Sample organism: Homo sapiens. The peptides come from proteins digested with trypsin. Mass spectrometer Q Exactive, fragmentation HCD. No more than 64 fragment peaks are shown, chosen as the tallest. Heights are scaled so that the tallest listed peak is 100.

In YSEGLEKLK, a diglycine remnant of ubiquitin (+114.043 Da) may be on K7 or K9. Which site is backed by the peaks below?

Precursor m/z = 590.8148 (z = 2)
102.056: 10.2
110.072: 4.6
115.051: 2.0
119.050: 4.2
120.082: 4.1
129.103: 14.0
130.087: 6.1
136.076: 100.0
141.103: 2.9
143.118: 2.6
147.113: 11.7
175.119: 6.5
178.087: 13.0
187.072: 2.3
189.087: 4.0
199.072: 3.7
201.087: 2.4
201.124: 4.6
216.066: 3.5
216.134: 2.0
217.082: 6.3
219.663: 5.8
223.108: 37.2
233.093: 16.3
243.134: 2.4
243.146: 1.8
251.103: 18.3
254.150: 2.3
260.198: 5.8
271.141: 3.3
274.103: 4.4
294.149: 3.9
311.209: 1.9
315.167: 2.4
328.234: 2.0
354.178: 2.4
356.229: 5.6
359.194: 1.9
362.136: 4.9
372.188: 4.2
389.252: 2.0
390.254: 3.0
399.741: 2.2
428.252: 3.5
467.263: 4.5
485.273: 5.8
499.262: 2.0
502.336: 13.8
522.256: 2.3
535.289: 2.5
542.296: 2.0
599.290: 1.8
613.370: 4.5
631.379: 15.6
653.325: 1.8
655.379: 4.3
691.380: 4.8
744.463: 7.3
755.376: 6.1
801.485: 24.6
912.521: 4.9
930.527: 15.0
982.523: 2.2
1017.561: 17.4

The evidence from y(1) at 147.113 and y(2) at 260.198 fits K7 and not K9. site: K7 | peptide: YSEGLEK(gg)LK.

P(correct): 99%
Fragment assignments: [(102.056, "immonium E"), (129.103, "y(1)-H2O"), (130.087, "y(1)-NH3"), (136.076, "immonium Y"), (147.113, "y(1)"), (187.072, "internal EG"), (189.087, "internal SE-CO"), (199.072, "internal SE-H2O"), (217.082, "internal SE"), (223.108, "a(2)"), (233.093, "b(2)-H2O"), (243.134, "internal LE"), (251.103, "b(2)"), (260.198, "y(2)"), (274.103, "internal SEG"), (328.234, "internal K(gg)L-CO"), (354.178, "internal EK(gg)-H2O"), (356.229, "internal K(gg)L"), (362.136, "b(3)-H2O"), (372.188, "internal EK(gg)"), (467.263, "internal LEK(gg)-H2O"), (485.273, "internal LEK(gg)"), (502.336, "y(3)"), (542.296, "internal GLEK(gg)"), (613.370, "y(4)-H2O"), (631.379, "y(4)"), (744.463, "y(5)"), (801.485, "y(6)"), (912.521, "y(7)-H2O"), (930.527, "y(7)"), (1017.561, "y(8)")]